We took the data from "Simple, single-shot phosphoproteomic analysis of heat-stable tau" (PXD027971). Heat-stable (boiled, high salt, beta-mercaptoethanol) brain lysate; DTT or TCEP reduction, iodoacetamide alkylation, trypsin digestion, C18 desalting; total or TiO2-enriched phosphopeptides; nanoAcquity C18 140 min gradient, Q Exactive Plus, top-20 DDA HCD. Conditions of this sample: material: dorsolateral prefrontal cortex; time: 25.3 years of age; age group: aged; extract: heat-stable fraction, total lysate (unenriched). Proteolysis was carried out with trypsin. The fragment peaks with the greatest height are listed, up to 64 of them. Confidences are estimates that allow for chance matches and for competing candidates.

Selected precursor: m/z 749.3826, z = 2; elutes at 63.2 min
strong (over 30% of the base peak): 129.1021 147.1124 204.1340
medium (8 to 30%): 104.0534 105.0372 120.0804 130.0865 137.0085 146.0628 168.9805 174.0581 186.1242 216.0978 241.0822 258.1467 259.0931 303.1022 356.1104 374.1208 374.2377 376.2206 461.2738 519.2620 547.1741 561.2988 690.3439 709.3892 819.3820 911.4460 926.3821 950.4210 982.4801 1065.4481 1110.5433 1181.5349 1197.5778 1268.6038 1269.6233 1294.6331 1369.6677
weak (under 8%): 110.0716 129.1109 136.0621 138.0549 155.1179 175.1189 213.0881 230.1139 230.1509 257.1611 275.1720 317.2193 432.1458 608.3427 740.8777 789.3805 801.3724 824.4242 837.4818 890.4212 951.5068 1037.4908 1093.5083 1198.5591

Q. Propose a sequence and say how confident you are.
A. KTASQASDTFSGIGK, 99%

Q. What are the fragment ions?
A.
- 147.1124: y(1)+
- 204.1340: y(2)+
- 317.2193: y(3)+
- 374.2377: y(4)+
- 461.2738: y(5)+
- 608.3427: y(6)+
- 709.3892: y(7)+
- 824.4242: y(8)+
- 911.4460: y(9)+
- 982.4801: y(10)+
- 1110.5433: y(11)+
- 1197.5778: y(12)+
- 1268.6038: y(13)+
- 1369.6677: y(14)+
- 230.1509: b(2)+
- 789.3805: b(8)+
- 890.4212: b(9)+
- 1037.4908: b(10)+
- 1181.5349: b(12)+
- 1294.6331: b(13)+
- 129.1021: y(1)-H2O+
- 130.0865: y(1)-NH3+
- 186.1242: y(2)-H2O+
- 1093.5083: y(11)-NH3+
- 740.8777: prec-NH3++
- 258.1467: int SGI
- 120.0804: Imm-F

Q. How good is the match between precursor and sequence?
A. Theory gives m/z 749.3808; the error is then +2.4 ppm.

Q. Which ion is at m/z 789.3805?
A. At m/z 789.3805: b(8)+, corresponding to the first 8 residues (KTASQASD), charge 1+.

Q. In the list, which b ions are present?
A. b2, b8, b9, b10, b12 and b13.